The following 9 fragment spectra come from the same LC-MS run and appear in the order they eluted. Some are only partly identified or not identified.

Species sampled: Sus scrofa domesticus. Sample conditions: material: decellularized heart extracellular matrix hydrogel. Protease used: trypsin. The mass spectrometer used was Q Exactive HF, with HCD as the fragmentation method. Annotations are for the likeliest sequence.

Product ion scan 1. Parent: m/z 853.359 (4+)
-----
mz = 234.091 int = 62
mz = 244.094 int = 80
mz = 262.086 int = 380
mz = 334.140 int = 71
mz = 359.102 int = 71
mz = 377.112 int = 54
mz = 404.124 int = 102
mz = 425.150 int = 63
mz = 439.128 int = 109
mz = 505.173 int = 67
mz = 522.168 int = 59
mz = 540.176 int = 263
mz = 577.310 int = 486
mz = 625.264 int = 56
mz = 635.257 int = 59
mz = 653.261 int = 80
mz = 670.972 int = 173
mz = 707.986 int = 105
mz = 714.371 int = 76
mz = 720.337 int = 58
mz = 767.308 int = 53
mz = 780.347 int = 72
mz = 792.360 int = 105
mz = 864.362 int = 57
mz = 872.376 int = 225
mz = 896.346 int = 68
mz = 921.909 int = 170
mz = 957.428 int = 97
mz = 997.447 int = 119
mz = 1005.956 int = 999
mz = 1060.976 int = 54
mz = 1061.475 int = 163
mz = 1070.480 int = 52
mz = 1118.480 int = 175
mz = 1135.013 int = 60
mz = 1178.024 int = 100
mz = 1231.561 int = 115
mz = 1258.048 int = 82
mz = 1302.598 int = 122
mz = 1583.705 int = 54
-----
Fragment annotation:
577.310,y5
1118.480,y9
1231.561,y10 +I
1302.598,y11 +A
720.337,y12²⁺ +H
1583.705,y14 +GS
792.360,y14²⁺
872.376,y15²⁺ +C[+57.0215]
921.909,y16²⁺ +V
957.428,y17²⁺ +A
1005.956,y18²⁺ +P
670.972,y18³⁺
1178.024,y21²⁺ +SEQ
1258.048,y22²⁺ +C[+57.0215]
262.086,b2 +TC[+57.0215]
425.150,b3 +Y
540.176,b4 +D
653.261,b5 +I
767.308,b6 +N
896.346,b7 +E
997.447,y18-NH3²⁺
1060.976,y19-H2O²⁺
1061.475,y19-NH3²⁺
522.168,b4-H2O
234.091,a2
625.264,a5
244.094,internal NE
359.102,internal EC[+57.0215]S-H2O
377.112,internal EC[+57.0215]S
404.124,internal NEC[+57.0215]
439.128,internal C[+57.0215]YD
505.173,internal C[+57.0215]SEQ
Suggested sequence: TC[+57.0215]YDINEC[+57.0215]SEQPAVC[+57.0215]GSHAIC[+57.0215]NNH[+15.9949]PGTFR (0.40); TC[+57.0215]YDINEC[+57.0215]SEQPAVC[+57.0215]GSHAIC[+57.0215]NNHP[+15.9949]GTFR (0.10)
Too few site-determining ions to place the modification firmly.

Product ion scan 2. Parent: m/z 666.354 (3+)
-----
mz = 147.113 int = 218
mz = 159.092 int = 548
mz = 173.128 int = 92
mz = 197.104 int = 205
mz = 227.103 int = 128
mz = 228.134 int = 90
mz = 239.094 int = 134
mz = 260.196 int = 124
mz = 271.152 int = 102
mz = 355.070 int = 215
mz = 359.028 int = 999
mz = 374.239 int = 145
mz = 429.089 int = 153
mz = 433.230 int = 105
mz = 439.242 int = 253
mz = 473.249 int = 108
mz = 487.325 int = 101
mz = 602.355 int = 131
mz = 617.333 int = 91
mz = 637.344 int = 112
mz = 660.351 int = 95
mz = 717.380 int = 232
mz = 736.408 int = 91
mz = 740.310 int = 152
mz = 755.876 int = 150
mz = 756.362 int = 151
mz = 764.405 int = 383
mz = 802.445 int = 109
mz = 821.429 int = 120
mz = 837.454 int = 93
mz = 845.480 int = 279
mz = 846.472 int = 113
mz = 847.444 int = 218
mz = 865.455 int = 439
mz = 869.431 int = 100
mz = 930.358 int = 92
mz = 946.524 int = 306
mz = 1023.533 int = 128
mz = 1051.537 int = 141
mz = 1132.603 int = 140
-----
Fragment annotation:
147.113,y1 +K
260.196,y2 +L
374.239,y3 +N
487.325,y4 +I
602.355,y5 +D
717.380,y6 +D
845.480,y7 +K
946.524,y8 +T
1132.603,y9 +W
617.333,y10²⁺ +T
271.152,b2 +[+57.0215]-GR
439.242,b4 +PA
764.405,b7 +PEV
865.455,b8 +T
433.230,b8²⁺
1051.537,b9 +W
755.876,b13²⁺
869.431,b15²⁺ +IN
847.444,b8-H2O
736.408,a7
1023.533,a9
660.351,precursor-H2O³⁺
227.103,internal PE
228.134,internal IN
159.092,imm(W)
Suggested sequence: [+57.0215]-GRPAPEVTWTKDDINLK (0.65)

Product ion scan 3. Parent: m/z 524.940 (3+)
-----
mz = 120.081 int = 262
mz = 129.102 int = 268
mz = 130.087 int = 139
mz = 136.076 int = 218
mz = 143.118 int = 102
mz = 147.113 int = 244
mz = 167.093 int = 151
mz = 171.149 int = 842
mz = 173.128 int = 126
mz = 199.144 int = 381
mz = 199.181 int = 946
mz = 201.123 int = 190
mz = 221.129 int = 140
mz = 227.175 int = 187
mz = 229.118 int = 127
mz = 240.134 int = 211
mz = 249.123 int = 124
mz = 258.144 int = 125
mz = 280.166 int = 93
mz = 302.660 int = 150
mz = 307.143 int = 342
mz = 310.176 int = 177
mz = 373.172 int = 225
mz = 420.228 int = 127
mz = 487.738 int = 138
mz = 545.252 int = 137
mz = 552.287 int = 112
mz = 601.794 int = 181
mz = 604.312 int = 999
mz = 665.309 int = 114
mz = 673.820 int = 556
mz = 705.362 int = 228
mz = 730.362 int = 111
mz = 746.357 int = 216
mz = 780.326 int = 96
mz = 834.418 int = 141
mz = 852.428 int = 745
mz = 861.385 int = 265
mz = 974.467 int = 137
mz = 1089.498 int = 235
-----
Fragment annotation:
147.113,y1 +K
310.176,y2 +Y
746.357,y5 +H[+57.0215]NQ
861.385,y6 +D
974.467,y7 +I
487.738,y7²⁺
1089.498,y8 +D
545.252,y8²⁺
601.794,y9²⁺ +L
673.820,y11²⁺ +GS
730.362,y12²⁺ +L
227.175,b2 +LL
129.102,y1-H2O
130.087,y1-NH3
420.228,y3-H2O
665.309,y11-NH3²⁺
199.181,a2
240.134,internal LGS-H2O
258.144,internal LGS
373.172,internal GSLD
136.076,imm(Y)
Suggested sequence: LLGSLDIDH[+57.0215]NQYK (0.75)

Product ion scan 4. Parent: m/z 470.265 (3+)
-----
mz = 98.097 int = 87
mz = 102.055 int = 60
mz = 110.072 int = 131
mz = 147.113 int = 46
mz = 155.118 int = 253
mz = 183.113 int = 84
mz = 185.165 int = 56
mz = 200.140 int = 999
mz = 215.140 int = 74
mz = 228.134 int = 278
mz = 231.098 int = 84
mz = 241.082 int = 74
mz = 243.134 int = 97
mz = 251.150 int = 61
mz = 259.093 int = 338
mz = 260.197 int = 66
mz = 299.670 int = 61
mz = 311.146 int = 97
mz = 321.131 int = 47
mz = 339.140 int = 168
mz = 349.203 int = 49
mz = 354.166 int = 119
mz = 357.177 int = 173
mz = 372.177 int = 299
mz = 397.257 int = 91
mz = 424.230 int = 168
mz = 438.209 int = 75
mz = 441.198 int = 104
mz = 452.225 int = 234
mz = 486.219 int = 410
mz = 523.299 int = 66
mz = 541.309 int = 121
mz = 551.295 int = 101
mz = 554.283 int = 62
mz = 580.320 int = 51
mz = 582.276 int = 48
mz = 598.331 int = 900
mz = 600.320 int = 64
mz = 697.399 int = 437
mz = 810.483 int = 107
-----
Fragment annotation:
147.113,y1 +K
260.197,y2 +L
397.257,y3 +H
541.309,y5 +GS
598.331,y6 +G
299.670,y6²⁺
697.399,y7 +V
349.203,y7²⁺
810.483,y8 +L
228.134,b2 +[+57.0215]-GL
357.177,b3 +E
486.219,b4 +E
523.299,y5-H2O
580.320,y6-H2O
200.140,a2
215.140,internal LE-CO
231.098,internal EE-CO
241.082,internal EE-H2O
243.134,internal LE
251.150,internal HL
259.093,internal EE
339.140,internal GGSH
354.166,internal LEE-H2O
372.177,internal LEE
102.055,imm(E)
110.072,imm(H)
Suggested sequence: [+57.0215]-GLEELLVGGSHLK (0.75)

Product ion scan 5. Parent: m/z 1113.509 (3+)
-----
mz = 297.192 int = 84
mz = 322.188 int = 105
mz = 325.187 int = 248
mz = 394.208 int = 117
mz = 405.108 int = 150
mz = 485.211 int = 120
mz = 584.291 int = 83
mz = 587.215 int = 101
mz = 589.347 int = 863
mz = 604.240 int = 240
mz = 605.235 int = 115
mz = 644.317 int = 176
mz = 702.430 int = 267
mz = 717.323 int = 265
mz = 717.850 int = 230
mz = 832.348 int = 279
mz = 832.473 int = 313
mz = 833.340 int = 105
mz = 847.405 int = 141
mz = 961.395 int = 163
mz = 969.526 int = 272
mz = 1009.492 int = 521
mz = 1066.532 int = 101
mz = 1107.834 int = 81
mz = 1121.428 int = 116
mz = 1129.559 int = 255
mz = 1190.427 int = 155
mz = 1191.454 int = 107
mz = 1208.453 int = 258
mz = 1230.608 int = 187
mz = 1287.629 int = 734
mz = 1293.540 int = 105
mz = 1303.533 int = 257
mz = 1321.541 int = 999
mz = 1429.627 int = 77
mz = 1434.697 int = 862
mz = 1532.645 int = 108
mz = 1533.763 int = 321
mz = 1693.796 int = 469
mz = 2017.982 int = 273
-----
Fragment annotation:
322.188,y2 +FR
589.347,y5 +PGL
702.430,y6 +L
969.526,y8 +H[+15.9949]N
1129.559,y9 +C[+57.0215]
1230.608,y10 +T
1287.629,y11 +G
644.317,y11²⁺
1434.697,y12 +F
717.850,y12²⁺
1533.763,y13 +V
1693.796,y14 +C[+57.0215]
847.405,y14²⁺
2017.982,y17 +PNI
1009.492,y17²⁺
604.240,b5
717.323,b6 +I
832.348,b7 +D
961.395,b8 +E
1121.428,b9 +C[+57.0215]
1208.453,b10 +S
1321.541,b11 +L
1532.645,b13 +PN
587.215,b5-NH3
1303.533,b11-H2O
1293.540,a11
1107.834,precursor-NH3³⁺
325.187,internal LPN
405.108,internal C[+57.0215]ED
584.291,internal PNIC[+57.0215]V
Suggested sequence: KAC[+57.0215]EDIDEC[+57.0215]SLPNIC[+57.0215]VFGTC[+57.0215]H[+15.9949]NLPGLFR (0.40); KAC[+57.0215]EDIDEC[+57.0215]SLPNIC[+57.0215]VFGTC[+57.0215]HNLP[+15.9949]GLFR (0.05)
Too few site-determining ions to place the modification firmly.

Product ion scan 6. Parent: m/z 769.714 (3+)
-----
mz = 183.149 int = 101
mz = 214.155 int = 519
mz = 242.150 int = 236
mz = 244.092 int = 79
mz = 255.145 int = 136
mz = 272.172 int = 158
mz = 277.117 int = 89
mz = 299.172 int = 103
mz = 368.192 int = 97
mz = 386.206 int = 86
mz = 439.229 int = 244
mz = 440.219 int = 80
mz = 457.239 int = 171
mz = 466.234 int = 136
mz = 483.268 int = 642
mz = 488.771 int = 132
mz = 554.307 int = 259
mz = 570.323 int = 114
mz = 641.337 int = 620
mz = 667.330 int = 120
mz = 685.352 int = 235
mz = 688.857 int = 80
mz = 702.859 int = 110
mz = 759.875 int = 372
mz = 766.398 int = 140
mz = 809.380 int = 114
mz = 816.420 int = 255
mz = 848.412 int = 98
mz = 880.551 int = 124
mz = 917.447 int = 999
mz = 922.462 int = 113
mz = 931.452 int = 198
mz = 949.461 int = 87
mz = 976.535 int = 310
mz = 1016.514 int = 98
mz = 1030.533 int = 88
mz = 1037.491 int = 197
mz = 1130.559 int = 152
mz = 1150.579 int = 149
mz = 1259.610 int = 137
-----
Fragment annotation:
272.172,y2 +PR
483.268,y4 +PN
554.307,y5 +A
641.337,y6 +S
917.447,y8 +FE
1016.514,y9 +V
1130.559,y10 +N
1259.610,y11 +E
242.150,b2 +[+57.0215]-AL
299.172,b3 +G
386.206,b4 +S
457.239,b5 +A
570.323,b6 +I
685.352,b7 +D
848.412,b8 +Y
949.461,b9 +T
255.145,y2-NH3
368.192,b4-H2O
439.229,b5-H2O
931.452,b9-H2O
214.155,a2
244.092,internal EN
277.117,internal FE
Suggested sequence: [+57.0215]-ALGSAIDYTVENVFESAPNPR (0.70)

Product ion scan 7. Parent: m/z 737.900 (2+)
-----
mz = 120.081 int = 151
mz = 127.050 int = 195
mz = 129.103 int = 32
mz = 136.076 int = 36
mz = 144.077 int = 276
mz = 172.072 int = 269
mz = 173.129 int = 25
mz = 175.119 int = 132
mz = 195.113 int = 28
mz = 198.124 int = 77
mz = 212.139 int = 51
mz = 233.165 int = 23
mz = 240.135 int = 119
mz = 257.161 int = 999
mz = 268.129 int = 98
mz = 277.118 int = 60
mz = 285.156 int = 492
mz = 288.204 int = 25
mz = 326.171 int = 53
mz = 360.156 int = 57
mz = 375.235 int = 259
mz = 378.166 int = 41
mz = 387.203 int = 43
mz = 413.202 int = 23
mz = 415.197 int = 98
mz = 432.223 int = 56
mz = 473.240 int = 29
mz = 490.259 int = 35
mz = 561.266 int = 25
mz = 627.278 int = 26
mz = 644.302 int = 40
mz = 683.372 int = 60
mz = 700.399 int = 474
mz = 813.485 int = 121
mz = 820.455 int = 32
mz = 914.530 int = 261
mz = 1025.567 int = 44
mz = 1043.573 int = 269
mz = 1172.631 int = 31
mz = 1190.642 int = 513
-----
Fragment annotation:
175.119,y1 +R
288.204,y2 +I
375.235,y3 +S
490.259,y4 +D
700.399,y6 +PL
813.485,y7 +L
914.530,y8 +T
1043.573,y9 +E
1190.642,y10 +F
172.072,b1 +[+57.0215]-N
285.156,b2 +L
432.223,b3 +F
561.266,b4 +E
473.240,y4-NH3
683.372,y6-NH3
1025.567,y9-H2O
1172.631,y10-H2O
268.129,b2-NH3
415.197,b3-NH3
644.302,b5-H2O
144.077,a1
257.161,a2
277.118,internal FE
326.171,internal PLD
360.156,internal FET-H2O
378.166,internal FET
413.202,internal PLDS
120.081,imm(F)
Suggested sequence: [+57.0215]-NLFETLPLDSIR (0.80)

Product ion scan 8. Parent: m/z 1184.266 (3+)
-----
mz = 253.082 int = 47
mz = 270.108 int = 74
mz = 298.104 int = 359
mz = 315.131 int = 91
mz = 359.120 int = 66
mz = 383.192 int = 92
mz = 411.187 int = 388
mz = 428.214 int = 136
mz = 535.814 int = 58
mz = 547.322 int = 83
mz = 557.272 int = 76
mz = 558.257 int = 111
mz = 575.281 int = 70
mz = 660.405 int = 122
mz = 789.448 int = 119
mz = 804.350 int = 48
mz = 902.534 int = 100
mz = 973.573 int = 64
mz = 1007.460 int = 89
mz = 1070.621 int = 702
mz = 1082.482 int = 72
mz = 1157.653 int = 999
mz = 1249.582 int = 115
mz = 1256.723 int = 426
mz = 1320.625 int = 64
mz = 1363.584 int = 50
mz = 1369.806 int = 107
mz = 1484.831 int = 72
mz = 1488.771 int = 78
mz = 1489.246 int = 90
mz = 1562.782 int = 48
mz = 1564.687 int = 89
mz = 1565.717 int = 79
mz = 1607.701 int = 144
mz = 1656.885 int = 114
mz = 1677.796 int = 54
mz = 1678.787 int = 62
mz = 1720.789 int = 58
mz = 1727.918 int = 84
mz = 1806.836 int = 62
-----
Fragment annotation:
547.322,y5
660.405,y6 +L
789.448,y7 +E
902.534,y8 +L
973.573,y9 +A
1070.621,y10 +P
535.814,y10²⁺
1157.653,y11 +S
1256.723,y12 +V
1369.806,y13 +L
1484.831,y14 +D
1656.885,y16 +GD
1727.918,y17 +A
315.131,b2 +QE[+57.0215]
428.214,b3 +L
575.281,b4 +F
298.104,b2-NH3
411.187,b3-NH3
557.272,b4-H2O
558.257,b4-NH3
1677.796,b15-NH3
1806.836,b16-NH3
1082.482,b20-H2O²⁺
359.120,internal AGDD
1678.787,b15-NH3 13C
Suggested sequence: QE[+57.0215]LFPFGPGHGDLELEAGDDLVSPALELSTALR (0.20); [+57.0215]-QELFPFGPGHGDLELEAGDDLVSPALELSTALR (0.05)
Too few site-determining ions to place the modification firmly.

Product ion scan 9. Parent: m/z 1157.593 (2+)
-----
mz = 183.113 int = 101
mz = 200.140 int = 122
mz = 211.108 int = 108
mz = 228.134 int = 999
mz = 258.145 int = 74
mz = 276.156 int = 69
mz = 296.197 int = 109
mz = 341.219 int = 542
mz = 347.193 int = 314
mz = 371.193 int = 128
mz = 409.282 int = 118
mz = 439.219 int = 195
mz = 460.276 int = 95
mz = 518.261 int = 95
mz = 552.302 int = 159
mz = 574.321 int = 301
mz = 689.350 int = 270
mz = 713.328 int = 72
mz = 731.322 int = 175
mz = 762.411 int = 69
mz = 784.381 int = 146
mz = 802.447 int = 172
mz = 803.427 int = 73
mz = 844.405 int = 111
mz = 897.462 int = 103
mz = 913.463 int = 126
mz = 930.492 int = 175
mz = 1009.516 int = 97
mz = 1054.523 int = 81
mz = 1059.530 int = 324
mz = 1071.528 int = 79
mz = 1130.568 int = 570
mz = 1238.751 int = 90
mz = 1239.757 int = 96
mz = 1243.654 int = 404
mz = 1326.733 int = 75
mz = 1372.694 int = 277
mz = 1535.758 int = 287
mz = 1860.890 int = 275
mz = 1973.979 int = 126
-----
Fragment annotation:
276.156,y2 +EK
347.193,y3 +A
460.276,y4 +I
574.321,y5 +N
689.350,y6 +D
930.492,y8 +QL
1059.530,y9 +E
1130.568,y10 +A
1243.654,y11 +L
1372.694,y12 +E
1535.758,y13 +Y
1860.890,y16 +DLD[-18.0106]
1973.979,y17 +L
228.134,b2 +LN
341.219,b3 +L
1071.528,b9
258.145,y2-H2O
913.463,y8-NH3
211.108,b2-NH3
552.302,b5-NH3
762.411,b7-NH3
200.140,a2
371.193,internal EQL
439.219,internal LDLD[-18.0106]
Suggested sequence: LNLLDLD[-18.0106]YELAEQLDNIAEK (0.75); LNLLD[-18.0106]LDYELAEQLDNIAEK (0.15)
Too few site-determining ions to place the modification firmly.